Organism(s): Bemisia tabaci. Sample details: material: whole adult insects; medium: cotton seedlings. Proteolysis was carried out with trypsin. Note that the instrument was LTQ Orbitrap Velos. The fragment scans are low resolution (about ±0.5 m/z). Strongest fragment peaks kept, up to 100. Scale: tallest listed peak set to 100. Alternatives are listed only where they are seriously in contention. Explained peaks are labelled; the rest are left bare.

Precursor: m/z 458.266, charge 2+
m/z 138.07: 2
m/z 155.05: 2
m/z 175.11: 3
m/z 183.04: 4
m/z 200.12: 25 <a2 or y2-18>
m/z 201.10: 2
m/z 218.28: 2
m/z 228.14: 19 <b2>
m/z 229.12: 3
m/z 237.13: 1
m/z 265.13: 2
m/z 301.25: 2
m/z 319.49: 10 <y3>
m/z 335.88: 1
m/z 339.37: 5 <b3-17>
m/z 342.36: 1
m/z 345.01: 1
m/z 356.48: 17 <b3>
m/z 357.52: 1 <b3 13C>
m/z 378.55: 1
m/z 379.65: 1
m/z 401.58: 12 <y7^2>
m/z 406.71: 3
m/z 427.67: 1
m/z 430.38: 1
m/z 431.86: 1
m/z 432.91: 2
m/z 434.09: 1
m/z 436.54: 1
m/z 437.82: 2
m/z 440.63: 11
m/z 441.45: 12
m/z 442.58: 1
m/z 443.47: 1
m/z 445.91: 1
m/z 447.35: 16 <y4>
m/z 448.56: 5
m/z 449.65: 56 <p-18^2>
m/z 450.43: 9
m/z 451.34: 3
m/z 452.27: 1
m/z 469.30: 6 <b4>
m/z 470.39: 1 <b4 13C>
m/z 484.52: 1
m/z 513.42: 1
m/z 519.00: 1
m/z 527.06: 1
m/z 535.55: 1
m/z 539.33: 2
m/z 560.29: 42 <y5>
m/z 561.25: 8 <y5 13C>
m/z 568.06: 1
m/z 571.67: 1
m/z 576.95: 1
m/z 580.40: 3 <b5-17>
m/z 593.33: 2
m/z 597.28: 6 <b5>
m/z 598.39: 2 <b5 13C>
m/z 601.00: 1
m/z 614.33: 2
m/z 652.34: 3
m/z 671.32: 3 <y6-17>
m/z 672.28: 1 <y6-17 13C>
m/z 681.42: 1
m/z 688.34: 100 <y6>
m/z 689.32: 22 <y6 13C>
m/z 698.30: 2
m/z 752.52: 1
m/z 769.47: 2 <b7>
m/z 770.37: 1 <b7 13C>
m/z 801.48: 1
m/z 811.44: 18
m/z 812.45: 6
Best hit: NLQLQTAK
Confidence in the match: secure, 99%
Modifications: none
Calculated mass: 914.5185 Da
Matched intensity: 73%
Bonds covered: 6 of 7
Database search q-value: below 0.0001
Protein match: Nucleosome assembly protein 1-like 1 (BEMITA_LOCUS6968, A0A9P0F1L0)
Species: Bemisia tabaci
Measured neutral mass: 914.517 Da